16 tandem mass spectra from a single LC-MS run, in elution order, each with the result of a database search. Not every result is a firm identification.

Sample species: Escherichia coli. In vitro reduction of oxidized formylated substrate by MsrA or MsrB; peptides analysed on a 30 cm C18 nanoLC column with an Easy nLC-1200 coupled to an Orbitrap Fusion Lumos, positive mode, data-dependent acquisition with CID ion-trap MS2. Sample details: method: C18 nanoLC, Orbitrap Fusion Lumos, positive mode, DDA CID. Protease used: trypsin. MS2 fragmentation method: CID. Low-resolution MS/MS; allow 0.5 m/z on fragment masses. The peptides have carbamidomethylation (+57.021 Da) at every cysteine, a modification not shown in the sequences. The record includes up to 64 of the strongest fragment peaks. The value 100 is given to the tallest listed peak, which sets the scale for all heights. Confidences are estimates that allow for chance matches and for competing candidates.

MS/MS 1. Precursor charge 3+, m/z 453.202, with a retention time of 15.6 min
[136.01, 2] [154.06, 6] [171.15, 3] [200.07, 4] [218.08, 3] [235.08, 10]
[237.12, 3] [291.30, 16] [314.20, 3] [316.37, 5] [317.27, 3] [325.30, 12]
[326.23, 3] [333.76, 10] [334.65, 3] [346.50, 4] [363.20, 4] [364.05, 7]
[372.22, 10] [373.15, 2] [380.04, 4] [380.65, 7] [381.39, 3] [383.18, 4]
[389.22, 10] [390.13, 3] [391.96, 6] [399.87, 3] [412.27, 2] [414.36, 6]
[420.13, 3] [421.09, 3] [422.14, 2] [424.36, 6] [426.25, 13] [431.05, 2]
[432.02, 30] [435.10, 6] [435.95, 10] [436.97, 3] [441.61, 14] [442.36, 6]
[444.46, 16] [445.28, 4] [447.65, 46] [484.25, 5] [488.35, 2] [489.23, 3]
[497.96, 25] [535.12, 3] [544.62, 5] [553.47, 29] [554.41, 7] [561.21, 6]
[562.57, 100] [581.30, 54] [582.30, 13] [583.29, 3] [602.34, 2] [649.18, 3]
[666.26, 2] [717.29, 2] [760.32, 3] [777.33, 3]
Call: SM[Oxidation]EGNNQPTAHR
Posterior probability: 0.99
Species: Escherichia coli
Fragment assignments: 235.08 (b2); 291.30 (y5²⁺); 325.30 (b6²⁺); 364.05 (b3); 383.18 (y3); 389.22 (b7²⁺); 421.09 (b4); 484.25 (y4); 497.96 (y9²⁺); 535.12 (b5); 553.47 (y10-H2O²⁺); 562.57 (y10²⁺); 581.30 (y5); 582.30 (y5 13C); 649.18 (b6); 777.33 (b7)

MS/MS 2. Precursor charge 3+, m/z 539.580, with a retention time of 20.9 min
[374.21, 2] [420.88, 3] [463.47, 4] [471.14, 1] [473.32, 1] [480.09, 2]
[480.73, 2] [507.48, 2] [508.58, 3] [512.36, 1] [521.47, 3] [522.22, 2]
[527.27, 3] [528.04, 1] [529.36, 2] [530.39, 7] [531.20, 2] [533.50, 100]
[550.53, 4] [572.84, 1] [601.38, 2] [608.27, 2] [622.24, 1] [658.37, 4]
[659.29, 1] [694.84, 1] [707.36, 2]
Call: GHLSEM[Oxidation]CQGAGVQAR
Posterior probability: 0.85
Species: Escherichia coli
Fragment assignments: 530.39 (y5); 531.20 (y5 13C); 533.50 (precursor-H2O³⁺); 658.37 (y7); 659.29 (y7 13C)

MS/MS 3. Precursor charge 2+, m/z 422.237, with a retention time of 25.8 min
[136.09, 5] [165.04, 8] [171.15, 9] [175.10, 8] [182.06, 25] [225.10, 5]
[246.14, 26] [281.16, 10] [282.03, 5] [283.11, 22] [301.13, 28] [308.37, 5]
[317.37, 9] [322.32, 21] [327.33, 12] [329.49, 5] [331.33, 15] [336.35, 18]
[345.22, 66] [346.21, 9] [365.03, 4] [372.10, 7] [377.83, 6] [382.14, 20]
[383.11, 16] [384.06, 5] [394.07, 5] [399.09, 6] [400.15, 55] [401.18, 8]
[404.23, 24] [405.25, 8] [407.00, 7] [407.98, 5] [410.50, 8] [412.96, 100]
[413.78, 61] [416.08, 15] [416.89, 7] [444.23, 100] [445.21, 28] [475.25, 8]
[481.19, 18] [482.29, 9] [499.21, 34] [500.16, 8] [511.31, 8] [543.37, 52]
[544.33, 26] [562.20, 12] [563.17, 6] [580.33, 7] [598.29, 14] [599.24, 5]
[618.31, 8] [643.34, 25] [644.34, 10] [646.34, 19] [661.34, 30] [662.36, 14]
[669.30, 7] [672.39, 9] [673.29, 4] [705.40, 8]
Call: N[Deamidated]GQVVVAR
Posterior probability: 0.95
Species: Escherichia coli
Fragment assignments: 175.10 (y1); 246.14 (y2); 283.11 (b3-H2O); 301.13 (b3); 336.35 (y6²⁺); 345.22 (y3); 382.14 (b4-H2O); 400.15 (b4); 401.18 (b4 13C); 412.96 (precursor-H2O²⁺); 444.23 (y4); 445.21 (y4 13C); 481.19 (b5-H2O); 499.21 (b5); 500.16 (b5 13C); 543.37 (y5); 580.33 (b6-H2O); 598.29 (b6); 599.24 (b6 13C); 669.30 (b7)

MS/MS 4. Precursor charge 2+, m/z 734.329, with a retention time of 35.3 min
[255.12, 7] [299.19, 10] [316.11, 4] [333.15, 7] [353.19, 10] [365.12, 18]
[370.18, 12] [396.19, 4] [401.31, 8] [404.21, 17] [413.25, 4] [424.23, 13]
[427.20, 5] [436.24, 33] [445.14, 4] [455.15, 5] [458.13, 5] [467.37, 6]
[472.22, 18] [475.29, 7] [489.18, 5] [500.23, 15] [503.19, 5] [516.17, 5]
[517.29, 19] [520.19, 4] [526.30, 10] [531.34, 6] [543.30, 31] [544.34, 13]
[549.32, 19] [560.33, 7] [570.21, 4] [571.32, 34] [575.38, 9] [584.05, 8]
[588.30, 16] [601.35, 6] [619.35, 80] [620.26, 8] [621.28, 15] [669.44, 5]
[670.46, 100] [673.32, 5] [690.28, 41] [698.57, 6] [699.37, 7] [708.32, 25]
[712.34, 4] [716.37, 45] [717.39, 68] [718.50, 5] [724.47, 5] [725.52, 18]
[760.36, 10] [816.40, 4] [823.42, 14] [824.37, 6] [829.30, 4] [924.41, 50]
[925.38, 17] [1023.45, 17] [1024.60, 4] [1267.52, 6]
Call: LSDEVTDSPM[Dioxidation]VDK
Posterior probability: 0.85
Species: Escherichia coli
Fragment assignments: 316.11 (b3); 427.20 (b4-H2O); 445.14 (b4); 516.17 (a5); 526.30 (b5-H2O); 621.28 (y5); 708.32 (y6); 725.52 (precursor-H2O²⁺); 760.36 (b7); 823.42 (y7); 824.37 (y7 13C); 829.30 (b8-H2O); 924.41 (y8); 925.38 (y8 13C); 1023.45 (y9); 1024.60 (y9 13C); 1267.52 (y11)

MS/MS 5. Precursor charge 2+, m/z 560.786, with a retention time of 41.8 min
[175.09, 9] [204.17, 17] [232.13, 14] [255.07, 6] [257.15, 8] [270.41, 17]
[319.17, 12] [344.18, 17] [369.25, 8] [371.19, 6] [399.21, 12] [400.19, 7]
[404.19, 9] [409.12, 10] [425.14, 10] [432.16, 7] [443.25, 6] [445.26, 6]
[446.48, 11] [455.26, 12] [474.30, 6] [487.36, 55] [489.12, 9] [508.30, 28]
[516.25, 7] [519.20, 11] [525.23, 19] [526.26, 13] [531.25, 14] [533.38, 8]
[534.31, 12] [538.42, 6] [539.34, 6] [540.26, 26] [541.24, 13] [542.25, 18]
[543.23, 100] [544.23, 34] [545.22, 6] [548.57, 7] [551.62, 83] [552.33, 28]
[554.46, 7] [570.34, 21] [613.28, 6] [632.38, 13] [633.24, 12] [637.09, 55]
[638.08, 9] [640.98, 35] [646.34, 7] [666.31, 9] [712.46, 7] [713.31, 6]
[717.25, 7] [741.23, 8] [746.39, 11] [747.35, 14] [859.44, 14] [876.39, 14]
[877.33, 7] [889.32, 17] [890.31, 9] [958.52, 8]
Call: AIAAGASAVM[Oxidation]VGS
Posterior probability: 0.75
Fragment assignments: 409.12 (y4); 455.26 (b6); 508.30 (y5); 542.25 (b7); 551.62 (precursor-H2O²⁺); 613.28 (b8); 666.31 (y7); 712.46 (b9); 859.44 (b10); 958.52 (b11)

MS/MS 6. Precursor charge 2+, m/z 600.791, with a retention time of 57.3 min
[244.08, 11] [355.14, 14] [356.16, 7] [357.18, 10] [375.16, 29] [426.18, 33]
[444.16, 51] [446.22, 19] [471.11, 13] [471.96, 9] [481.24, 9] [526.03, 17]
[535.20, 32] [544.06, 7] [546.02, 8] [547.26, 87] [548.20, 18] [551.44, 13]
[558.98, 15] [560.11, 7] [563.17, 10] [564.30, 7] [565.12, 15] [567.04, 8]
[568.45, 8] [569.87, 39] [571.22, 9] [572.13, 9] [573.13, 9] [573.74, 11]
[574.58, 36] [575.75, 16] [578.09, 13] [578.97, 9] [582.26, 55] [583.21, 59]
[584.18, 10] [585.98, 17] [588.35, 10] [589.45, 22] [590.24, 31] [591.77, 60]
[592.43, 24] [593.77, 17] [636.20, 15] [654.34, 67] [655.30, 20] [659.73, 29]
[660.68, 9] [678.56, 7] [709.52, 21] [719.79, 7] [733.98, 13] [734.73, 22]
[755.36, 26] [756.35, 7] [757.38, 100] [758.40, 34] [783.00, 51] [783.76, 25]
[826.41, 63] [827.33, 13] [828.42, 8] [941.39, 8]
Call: EQDAPITADQL
Posterior probability: 0.99
Species: Escherichia coli
Fragment assignments: 355.14 (b3-H2O); 357.18 (y3-H2O); 375.16 (y3); 426.18 (b4-H2O); 444.16 (b4); 446.22 (y4); 547.26 (y5); 548.20 (y5 13C); 591.77 (precursor-H2O²⁺); 636.20 (b6-H2O); 654.34 (b6); 655.30 (b6 13C); 755.36 (b7); 756.35 (b7 13C); 757.38 (y7); 758.40 (y7 13C); 826.41 (b8); 827.33 (b8 13C); 941.39 (b9)

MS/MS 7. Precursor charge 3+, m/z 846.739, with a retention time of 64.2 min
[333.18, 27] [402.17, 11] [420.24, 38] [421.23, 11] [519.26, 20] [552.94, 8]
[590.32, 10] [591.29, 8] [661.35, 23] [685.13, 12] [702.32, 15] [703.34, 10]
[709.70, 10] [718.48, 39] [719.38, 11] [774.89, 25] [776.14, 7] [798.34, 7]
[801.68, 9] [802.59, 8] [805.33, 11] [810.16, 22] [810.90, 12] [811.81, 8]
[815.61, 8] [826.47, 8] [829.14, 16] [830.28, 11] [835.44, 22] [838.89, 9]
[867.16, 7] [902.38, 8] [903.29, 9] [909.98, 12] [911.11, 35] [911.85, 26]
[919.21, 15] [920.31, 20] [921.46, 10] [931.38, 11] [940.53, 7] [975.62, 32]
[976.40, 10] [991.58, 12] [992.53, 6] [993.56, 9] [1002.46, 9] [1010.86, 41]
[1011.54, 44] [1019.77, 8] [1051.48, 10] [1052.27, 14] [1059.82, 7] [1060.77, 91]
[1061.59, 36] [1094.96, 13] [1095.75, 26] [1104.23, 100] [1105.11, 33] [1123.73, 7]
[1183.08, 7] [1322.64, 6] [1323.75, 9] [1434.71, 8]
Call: NGGTATTVSM[Oxidation]GN[Deamidated]GGVLLADSGAAVSGTR
Posterior probability: 0.80
Alternatives: N[Deamidated]GGTATTVSM[Oxidation]GNGGVLLADSGAAVSGTR (prob. 0.10)
The doubt is over which residue is modified.
Species: Escherichia coli
Fragment assignments for the first candidate: 333.18 (y3); 402.17 (y4-H2O); 420.24 (y4); 421.23 (y4 13C); 519.26 (y5); 552.94 (y12²⁺); 590.32 (y6); 661.35 (y7); 702.32 (b8); 718.48 (y8); 719.38 (y8 13C); 805.33 (y9); 810.16 (b18²⁺); 909.98 (y20-H2O²⁺); 911.11 (b20²⁺); 919.21 (y20²⁺); 920.31 (y10); 921.46 (y10 13C); 991.58 (y11); 992.53 (y11 13C); 993.56 (b11); 1010.86 (b23²⁺); 1434.71 (b16)

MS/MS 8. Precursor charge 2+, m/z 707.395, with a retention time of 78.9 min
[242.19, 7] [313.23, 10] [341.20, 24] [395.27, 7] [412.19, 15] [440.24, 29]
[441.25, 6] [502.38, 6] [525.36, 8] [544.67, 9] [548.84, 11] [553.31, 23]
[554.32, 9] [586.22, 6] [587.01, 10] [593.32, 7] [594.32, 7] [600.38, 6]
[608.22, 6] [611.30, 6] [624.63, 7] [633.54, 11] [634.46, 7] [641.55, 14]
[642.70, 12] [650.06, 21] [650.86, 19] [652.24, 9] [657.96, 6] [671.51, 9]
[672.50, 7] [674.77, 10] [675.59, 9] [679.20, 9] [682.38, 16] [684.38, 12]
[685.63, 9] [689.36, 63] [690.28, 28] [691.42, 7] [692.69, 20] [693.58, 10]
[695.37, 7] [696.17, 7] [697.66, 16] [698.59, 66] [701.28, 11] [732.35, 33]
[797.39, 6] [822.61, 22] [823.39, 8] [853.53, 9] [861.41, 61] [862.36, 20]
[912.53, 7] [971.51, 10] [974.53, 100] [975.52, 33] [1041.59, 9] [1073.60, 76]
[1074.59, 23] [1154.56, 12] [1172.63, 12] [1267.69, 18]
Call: AGLVVIEDDEILK
Posterior probability: 0.99
Species: Escherichia coli
Fragment assignments: 313.23 (a4); 341.20 (b4); 412.19 (a5); 440.24 (b5); 441.25 (b5 13C); 502.38 (y4); 525.36 (a6); 553.31 (b6); 554.32 (b6 13C); 587.01 (y10²⁺); 600.38 (y5-NH3); 682.38 (b7); 698.59 (precursor-H2O²⁺); 732.35 (y6); 797.39 (b8); 861.41 (y7); 862.36 (y7 13C); 912.53 (b9); 974.53 (y8); 975.52 (y8 13C); 1041.59 (b10); 1073.60 (y9); 1074.59 (y9 13C); 1154.56 (b11); 1172.63 (y10); 1267.69 (b12)

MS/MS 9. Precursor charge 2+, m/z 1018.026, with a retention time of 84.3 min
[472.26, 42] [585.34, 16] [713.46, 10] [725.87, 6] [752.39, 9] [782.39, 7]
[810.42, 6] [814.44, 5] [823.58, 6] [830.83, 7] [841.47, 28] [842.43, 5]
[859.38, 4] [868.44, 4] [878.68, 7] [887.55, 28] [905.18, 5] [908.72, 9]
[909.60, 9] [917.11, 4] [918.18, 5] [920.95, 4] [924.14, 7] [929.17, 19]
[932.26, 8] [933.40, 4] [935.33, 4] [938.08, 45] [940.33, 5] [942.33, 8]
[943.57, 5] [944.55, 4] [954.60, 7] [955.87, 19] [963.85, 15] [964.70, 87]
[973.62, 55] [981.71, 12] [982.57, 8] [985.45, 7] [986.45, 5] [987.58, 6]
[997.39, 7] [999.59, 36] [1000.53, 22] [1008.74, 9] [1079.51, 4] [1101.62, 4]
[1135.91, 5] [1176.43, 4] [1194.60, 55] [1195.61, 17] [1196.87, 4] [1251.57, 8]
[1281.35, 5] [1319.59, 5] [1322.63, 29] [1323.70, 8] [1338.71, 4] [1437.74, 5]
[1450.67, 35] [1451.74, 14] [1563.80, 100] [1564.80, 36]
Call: DLANALDTSHGVGAQLPLTAA
Posterior probability: 0.99
Species: Escherichia coli
Fragment assignments: 472.26 (y5); 585.34 (y6); 713.46 (y7); 814.44 (b8); 841.47 (y9); 842.43 (y9 13C); 868.44 (y18²⁺); 887.55 (b18²⁺); 938.08 (b19²⁺); 973.62 (b20²⁺); 1194.60 (b12); 1195.61 (b12 13C); 1251.57 (b13); 1322.63 (b14 or y14); 1437.74 (y15); 1450.67 (b15); 1451.74 (b15 13C); 1563.80 (b16); 1564.80 (b16 13C)

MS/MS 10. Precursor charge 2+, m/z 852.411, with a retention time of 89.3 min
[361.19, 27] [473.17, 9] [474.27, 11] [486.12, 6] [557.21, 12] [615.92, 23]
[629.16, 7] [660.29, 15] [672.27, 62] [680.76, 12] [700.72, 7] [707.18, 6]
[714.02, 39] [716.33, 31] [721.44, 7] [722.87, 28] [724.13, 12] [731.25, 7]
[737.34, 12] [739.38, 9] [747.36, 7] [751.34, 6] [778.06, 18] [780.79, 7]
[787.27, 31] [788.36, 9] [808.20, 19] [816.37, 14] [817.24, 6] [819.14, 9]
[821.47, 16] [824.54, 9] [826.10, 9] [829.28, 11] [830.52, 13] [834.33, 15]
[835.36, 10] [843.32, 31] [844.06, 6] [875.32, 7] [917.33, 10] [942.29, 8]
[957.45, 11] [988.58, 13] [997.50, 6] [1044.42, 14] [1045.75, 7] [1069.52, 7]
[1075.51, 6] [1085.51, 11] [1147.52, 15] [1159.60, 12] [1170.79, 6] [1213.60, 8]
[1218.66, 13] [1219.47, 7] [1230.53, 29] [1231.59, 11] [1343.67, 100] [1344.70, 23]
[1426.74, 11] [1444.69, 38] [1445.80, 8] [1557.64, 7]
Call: VLCIADDEQDALTQL
Posterior probability: 0.99
Species: Escherichia coli
Fragment assignments: 361.19 (y3); 474.27 (y4); 486.12 (b4); 557.21 (b5); 660.29 (y6); 672.27 (b6); 787.27 (b7); 843.32 (precursor-H2O²⁺); 917.33 (y8); 1044.42 (b9); 1147.52 (y10); 1159.60 (b10); 1213.60 (b11-NH3); 1218.66 (y11); 1219.47 (y11 13C); 1230.53 (b11); 1231.59 (b11 13C); 1343.67 (b12); 1344.70 (b12 13C); 1426.74 (b13-H2O); 1444.69 (b13); 1445.80 (b13 13C)

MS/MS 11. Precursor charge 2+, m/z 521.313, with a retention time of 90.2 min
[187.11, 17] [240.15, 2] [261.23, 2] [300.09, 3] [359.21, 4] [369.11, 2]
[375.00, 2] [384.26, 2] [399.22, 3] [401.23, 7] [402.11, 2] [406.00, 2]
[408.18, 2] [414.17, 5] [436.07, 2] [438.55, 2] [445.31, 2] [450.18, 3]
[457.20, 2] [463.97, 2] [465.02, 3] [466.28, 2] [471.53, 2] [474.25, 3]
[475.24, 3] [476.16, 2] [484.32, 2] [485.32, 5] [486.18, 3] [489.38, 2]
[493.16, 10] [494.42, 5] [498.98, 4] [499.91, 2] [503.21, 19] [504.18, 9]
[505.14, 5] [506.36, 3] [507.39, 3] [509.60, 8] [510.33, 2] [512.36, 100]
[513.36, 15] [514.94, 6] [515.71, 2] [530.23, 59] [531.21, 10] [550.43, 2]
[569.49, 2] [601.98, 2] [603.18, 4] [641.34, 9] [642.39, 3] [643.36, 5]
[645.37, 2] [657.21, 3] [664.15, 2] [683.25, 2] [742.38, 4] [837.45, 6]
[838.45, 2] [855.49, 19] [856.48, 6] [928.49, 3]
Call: ATLLIETLPA
Posterior probability: 0.99
Species: Escherichia coli
Fragment assignments: 187.11 (y2); 300.09 (y3); 399.22 (b4); 401.23 (y4); 402.11 (y4 13C); 484.32 (a5); 530.23 (y5); 531.21 (y5 13C); 641.34 (b6); 642.39 (b6 13C); 643.36 (y6); 742.38 (b7); 837.45 (b8-H2O); 838.45 (b8-H2O 13C); 855.49 (b8); 856.48 (b8 13C)

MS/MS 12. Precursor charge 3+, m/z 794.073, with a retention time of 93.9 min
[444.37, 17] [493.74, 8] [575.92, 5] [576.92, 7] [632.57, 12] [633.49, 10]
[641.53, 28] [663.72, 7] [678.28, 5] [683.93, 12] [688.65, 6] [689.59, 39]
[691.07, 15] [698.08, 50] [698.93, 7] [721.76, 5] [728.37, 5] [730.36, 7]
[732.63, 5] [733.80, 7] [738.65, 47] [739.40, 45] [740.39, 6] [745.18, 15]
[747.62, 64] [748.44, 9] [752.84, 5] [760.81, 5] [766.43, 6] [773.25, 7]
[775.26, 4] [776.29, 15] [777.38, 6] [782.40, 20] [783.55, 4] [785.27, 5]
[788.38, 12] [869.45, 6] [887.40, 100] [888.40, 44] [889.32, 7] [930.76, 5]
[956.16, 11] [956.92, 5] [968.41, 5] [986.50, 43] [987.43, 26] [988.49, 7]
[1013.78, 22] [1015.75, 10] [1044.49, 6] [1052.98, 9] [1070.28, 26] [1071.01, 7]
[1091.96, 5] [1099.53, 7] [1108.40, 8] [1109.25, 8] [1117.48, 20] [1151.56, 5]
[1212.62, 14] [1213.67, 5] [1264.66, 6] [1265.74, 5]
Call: QLIN[Deamidated]TVHVDM[Oxidation]LIVPLRDEEE
Posterior probability: 0.90
Species: Escherichia coli
Fragment assignments: 444.37 (y7²⁺); 493.74 (y8²⁺); 632.57 (b11-H2O²⁺); 641.53 (b11²⁺); 698.08 (b12²⁺); 745.18 (b19³⁺); 747.62 (b13²⁺); 788.38 (precursor-H2O³⁺); 869.45 (y7-H2O); 887.40 (y7); 888.40 (y7 13C); 930.76 (b16²⁺); 956.16 (y16²⁺); 968.41 (y8-H2O); 986.50 (y8); 987.43 (y8 13C); 1013.78 (y17²⁺); 1052.98 (b18²⁺); 1070.28 (y18²⁺); 1099.53 (y9); 1117.48 (b19²⁺ or y19-H2O²⁺); 1212.62 (y10); 1213.67 (y10 13C)

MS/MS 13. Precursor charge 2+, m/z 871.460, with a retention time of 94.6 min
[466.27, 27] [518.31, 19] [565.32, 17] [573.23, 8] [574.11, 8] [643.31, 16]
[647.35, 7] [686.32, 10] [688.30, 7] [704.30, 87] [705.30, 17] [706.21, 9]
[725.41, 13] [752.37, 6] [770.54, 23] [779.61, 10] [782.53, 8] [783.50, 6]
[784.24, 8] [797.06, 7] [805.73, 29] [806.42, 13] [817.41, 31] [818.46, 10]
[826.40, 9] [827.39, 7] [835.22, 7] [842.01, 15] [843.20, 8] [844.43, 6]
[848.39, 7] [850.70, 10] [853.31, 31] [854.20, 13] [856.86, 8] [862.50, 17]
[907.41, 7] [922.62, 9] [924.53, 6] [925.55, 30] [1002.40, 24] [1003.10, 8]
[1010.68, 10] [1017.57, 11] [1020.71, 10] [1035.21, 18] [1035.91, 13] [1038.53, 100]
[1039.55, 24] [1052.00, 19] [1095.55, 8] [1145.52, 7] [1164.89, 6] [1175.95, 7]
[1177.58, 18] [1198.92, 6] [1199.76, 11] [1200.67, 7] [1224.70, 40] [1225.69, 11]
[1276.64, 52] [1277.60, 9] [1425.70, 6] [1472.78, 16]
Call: LGVPVVCTVIGEGGSGGAL
Posterior probability: 0.99
Species: Escherichia coli
Fragment assignments: 466.27 (b5); 518.31 (y7); 565.32 (b6); 647.35 (y8); 686.32 (y9-H2O); 704.30 (y9); 705.30 (y9 13C); 725.41 (b7); 817.41 (y10); 818.46 (y10 13C); 826.40 (b8); 862.50 (precursor-H2O²⁺); 907.41 (b9-H2O); 925.55 (b9); 1017.57 (y12); 1038.53 (b10); 1039.55 (b10 13C); 1095.55 (b11); 1177.58 (y13); 1224.70 (b12); 1225.69 (b12 13C); 1276.64 (y14); 1277.60 (y14 13C); 1425.70 (b15); 1472.78 (y16)

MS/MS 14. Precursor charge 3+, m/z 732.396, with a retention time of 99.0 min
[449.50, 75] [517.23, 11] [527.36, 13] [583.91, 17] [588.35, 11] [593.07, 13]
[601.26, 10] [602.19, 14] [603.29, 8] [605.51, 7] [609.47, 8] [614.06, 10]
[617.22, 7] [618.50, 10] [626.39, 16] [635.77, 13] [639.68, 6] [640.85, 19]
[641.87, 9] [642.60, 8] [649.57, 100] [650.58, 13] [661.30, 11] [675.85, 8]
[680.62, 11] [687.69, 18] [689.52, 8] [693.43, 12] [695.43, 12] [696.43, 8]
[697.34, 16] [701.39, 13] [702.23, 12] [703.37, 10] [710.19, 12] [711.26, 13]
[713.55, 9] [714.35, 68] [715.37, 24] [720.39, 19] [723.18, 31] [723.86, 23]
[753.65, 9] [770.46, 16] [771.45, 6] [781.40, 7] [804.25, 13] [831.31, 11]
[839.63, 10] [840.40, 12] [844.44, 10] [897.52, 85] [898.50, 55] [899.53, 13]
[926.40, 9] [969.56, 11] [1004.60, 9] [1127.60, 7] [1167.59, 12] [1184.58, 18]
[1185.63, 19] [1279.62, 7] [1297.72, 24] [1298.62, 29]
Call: no reliable match

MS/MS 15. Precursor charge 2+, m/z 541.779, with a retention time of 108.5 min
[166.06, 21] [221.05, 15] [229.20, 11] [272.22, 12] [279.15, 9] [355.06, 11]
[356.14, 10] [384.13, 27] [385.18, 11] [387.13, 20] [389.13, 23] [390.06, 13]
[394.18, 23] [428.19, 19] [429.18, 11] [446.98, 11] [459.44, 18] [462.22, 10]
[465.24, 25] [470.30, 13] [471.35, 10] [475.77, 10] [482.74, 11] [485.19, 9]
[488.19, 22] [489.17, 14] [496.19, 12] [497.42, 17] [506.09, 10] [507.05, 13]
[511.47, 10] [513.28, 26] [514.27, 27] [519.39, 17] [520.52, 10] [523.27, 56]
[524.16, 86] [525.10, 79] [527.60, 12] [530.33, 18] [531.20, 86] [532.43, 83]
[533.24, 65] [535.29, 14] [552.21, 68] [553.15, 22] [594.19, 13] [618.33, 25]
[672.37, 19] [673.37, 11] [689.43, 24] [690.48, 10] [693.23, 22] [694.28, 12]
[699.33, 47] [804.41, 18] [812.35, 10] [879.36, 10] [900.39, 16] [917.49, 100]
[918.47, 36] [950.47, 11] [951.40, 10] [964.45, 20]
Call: VGNLFSADLF
Posterior probability: 0.99
Species: Escherichia coli
Fragment assignments: 166.06 (y1); 279.15 (y2); 384.13 (b4); 394.18 (y3); 465.24 (y4); 513.28 (b5-H2O); 514.27 (b5-NH3); 531.20 (b5); 552.21 (y5); 553.15 (y5 13C); 618.33 (b6); 672.37 (b7-NH3); 673.37 (b7-NH3 13C); 689.43 (b7); 690.48 (b7 13C); 699.33 (y6); 804.41 (b8); 812.35 (y7); 900.39 (b9-NH3); 917.49 (b9); 918.47 (b9 13C)

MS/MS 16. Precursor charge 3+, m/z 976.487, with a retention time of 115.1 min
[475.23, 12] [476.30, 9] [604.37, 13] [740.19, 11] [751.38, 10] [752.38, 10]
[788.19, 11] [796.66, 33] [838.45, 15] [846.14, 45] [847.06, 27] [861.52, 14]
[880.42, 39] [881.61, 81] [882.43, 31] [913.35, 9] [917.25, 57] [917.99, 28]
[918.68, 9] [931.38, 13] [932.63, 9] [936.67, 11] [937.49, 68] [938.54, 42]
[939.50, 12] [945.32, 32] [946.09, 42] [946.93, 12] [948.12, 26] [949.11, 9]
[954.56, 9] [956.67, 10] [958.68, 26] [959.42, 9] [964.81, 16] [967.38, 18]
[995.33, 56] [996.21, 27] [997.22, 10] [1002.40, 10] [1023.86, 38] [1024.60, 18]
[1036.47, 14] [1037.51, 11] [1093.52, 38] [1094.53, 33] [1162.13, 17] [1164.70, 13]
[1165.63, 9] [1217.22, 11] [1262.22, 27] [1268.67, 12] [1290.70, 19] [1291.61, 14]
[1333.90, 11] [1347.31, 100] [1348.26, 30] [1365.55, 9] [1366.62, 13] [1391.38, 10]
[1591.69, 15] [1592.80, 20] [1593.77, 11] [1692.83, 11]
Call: unknown